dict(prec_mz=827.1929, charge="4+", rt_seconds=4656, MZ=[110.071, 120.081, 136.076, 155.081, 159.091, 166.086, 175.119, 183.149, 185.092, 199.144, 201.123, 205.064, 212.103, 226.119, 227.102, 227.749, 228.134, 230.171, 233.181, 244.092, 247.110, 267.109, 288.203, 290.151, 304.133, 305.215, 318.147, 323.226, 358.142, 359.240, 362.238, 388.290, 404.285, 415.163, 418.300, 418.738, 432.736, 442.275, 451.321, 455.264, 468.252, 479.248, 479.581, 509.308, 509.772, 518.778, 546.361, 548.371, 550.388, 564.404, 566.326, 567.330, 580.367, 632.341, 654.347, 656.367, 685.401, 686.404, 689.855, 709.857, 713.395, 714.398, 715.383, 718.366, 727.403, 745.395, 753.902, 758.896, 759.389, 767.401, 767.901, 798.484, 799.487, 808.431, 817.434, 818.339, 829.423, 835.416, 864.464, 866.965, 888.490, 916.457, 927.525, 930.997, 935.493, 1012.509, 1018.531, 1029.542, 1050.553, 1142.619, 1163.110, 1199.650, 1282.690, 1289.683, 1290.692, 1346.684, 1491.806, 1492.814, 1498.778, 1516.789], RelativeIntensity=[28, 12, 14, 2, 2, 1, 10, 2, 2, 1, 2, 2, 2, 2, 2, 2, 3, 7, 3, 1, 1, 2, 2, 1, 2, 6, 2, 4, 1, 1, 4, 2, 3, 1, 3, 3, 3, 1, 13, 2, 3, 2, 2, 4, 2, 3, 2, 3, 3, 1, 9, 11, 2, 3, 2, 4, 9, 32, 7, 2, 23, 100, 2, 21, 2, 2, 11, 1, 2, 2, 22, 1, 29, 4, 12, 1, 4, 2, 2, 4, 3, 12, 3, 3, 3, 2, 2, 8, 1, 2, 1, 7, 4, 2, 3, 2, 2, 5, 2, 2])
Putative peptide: (+304.21)-HVDAHATLNDGVVVQVM(+15.99)GLLSNNNQALR
ID confidence: confident
Mods: a TMTpro tag on the N-terminus and oxidation on M17
Chemical formula: C134[13C]7H234N42[15N]2O45S
Calculated mass: 3304.7271 Da
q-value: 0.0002
Organism: Homo sapiens
Order taken from the database: V2-D3, L8-N9, N23-Q25
Fragment ions:
- imm(H), 110.071
- y1, 175.119
- y2, 288.203
- internal-VM(+15.99)G, 304.133
- whole tag, 305.215
- internal-M(+15.99)GL, 318.147
- y3, 359.240
- b5++, 432.736
- b1, 442.275
- b6++, 468.252
- b11+++, 479.248
- b11+++ iso1, 479.581
- b7-H2O++, 509.772
- b7++, 518.778
- b9++, 632.341
- b3, 656.367
- b10++, 689.855
- b11-NH3++, 709.857
- y6, 715.383
- b11++, 718.366
- b4, 727.403
- b12-H2O++, 758.896
- b12-NH3++, 759.389
- b12++, 767.901
- b13-H2O++, 808.431
- b13++, 817.434
- y7, 829.423
- b5, 864.464
- b14++, 866.965
- y8, 916.457
- b15++, 930.997
- b6, 935.493
- y9-NH3, 1012.509
- b7-H2O, 1018.531
- y9, 1029.542
- y10, 1142.619
- y11, 1199.650
- y12-CH4SO, 1282.690
- y12, 1346.684
- b12-H2O, 1516.789

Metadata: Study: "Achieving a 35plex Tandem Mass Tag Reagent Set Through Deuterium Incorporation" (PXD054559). Species sampled: Homo sapiens. Sample conditions: material: cells. Proteins were cut into peptides with trypsin. Fragmentation = HCD.